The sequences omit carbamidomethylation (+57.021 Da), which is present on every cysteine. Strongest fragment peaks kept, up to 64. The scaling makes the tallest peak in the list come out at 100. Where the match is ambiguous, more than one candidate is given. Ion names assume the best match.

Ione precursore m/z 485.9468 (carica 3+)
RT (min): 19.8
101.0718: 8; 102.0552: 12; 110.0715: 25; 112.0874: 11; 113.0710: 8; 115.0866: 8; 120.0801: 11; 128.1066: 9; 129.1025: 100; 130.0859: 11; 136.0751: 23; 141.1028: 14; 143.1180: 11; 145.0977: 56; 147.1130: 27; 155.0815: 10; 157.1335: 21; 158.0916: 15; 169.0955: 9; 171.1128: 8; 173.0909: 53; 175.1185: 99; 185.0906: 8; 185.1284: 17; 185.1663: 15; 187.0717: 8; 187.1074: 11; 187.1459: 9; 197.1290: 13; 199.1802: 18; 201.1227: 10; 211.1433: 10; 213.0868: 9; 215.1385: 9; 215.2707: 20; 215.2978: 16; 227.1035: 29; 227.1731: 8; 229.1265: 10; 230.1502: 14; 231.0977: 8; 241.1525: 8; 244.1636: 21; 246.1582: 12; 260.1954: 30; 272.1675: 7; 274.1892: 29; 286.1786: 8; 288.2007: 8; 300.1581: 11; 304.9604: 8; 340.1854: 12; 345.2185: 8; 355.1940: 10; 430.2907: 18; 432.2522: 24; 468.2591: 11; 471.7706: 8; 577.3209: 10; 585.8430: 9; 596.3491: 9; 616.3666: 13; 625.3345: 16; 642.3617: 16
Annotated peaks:
ion	m/z
imm. R-NH3	112.0874
a2	145.0977
b2-H2O	155.0815
y1-NH3	158.0916
b2	173.0909
y1	175.1185
b3	286.1786
y3	430.2907
internal-PDVR	468.2591
y8++	471.7706
y10-NH3++	577.3209
y10++	585.8430
y5-NH3	625.3345
y5	642.3617
Hits:
#1 TAILDATKPDVRR | confident
PTMs: none
Calculated mass: 1454.8205 Da
Explained intensity: 31%
Taxon: Mycobacterium tuberculosis
Observed mass: 1454.819 Da
Residues the ladder does not order: T1-A2, L4-D5, A6-K8, P9-D10, V11-R12

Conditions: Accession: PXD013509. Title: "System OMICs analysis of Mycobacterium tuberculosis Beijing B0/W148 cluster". Sample from Mycobacterium tuberculosis. Sample details: material: cells; medium: Middlebrook 7H9 with OADC; extract: whole-cell lysate, in-gel trypsin digest. Enzymatic digestion was performed using trypsin. Measurements were performed with Q Exactive as the instrument.